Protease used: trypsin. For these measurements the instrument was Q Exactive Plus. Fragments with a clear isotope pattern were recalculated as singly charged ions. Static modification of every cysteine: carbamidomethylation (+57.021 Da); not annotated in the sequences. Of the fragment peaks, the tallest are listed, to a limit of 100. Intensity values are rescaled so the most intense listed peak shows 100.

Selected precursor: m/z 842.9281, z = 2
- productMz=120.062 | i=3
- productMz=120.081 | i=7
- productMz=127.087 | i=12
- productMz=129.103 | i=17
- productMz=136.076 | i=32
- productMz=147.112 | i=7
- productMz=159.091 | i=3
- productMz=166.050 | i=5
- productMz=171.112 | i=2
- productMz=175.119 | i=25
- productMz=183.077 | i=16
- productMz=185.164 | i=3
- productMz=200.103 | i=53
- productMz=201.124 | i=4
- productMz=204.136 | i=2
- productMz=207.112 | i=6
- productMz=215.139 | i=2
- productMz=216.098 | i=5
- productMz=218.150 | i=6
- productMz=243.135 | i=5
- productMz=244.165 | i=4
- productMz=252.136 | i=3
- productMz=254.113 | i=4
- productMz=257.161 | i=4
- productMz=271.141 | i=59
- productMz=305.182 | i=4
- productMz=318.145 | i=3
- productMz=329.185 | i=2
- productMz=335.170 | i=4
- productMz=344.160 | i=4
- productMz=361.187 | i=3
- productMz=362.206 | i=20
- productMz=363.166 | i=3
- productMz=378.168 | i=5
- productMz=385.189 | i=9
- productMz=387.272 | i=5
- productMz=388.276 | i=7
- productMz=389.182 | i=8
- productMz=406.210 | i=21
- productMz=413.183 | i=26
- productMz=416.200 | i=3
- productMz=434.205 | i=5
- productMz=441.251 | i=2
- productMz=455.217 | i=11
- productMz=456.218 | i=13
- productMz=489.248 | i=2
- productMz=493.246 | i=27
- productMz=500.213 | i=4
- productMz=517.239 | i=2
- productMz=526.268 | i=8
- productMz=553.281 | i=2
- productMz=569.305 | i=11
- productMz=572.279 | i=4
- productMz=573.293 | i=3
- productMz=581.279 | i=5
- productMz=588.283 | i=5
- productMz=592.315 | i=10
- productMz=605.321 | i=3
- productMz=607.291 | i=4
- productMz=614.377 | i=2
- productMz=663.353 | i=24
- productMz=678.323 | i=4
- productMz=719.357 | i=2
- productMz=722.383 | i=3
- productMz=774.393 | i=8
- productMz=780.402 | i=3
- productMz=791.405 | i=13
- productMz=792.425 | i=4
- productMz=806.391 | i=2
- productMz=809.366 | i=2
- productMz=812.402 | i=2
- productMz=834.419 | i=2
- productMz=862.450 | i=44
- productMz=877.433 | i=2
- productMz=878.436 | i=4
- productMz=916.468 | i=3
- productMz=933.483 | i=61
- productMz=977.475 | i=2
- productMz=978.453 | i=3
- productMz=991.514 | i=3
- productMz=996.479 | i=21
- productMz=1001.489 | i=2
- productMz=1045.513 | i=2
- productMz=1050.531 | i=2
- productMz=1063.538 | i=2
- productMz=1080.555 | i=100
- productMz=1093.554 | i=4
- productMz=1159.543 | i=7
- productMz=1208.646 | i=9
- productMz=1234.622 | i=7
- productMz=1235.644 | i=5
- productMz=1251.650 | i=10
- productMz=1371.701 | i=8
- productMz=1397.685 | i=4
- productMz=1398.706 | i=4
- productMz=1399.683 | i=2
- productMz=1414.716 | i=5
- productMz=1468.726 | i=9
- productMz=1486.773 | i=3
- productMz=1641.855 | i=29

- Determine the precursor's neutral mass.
  1683.842 Da [(m/z − 1.00728) × 2].

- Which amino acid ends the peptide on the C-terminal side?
  It is lysine (K).

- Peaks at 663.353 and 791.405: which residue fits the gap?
  The two peaks differ by 128.052; this matches glutamine (Q), residue mass 128.059.

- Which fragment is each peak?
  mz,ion
147.11,y1+
218.15,y2+
305.18,y3+
362.21,y4+
493.25,y5+
592.32,y6+
663.35,y7+
791.41,y8+
862.45,y9+
933.48,y10+
1080.56,y11+
1251.65,y12+
1414.72,y13+
200.10,b2+
271.14,b3+
434.21,b4+
1093.55,b10+
129.10,y1-H2O+
201.12,y2-NH3+
774.39,y8-NH3+
916.47,y10-NH3+
1063.54,y11-NH3+
1234.62,y12-NH3+
1397.69,y13-NH3+
1468.73,y14-NH3+
183.08,b2-NH3+
254.11,b3-NH3+
588.28,b5-NH3+
806.39,b7-NH3+
877.43,b8-NH3+
406.21,a4+
834.42,prec-NH3++
171.11,internal-AV
216.10,internal-GSA
335.17,internal-YK(+43.01)
363.17,internal-QAY
553.28,internal-AYK(+43.01)F
120.08,immonium F
136.08,immonium Y

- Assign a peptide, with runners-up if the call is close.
  AQAYK(+43.01)FAAQAVMGSAK
Confidence in the match: 0.90
Next best: -

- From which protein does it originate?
  Pyrroline-5-carboxylate reductase (proC, A0A330GE39), residues 198 to 213 (shared; other genes: 1).

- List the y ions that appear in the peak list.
  y1, y2, y3, y4, y5, y6, y7, y8, y9, y10, y11, y12 and y13.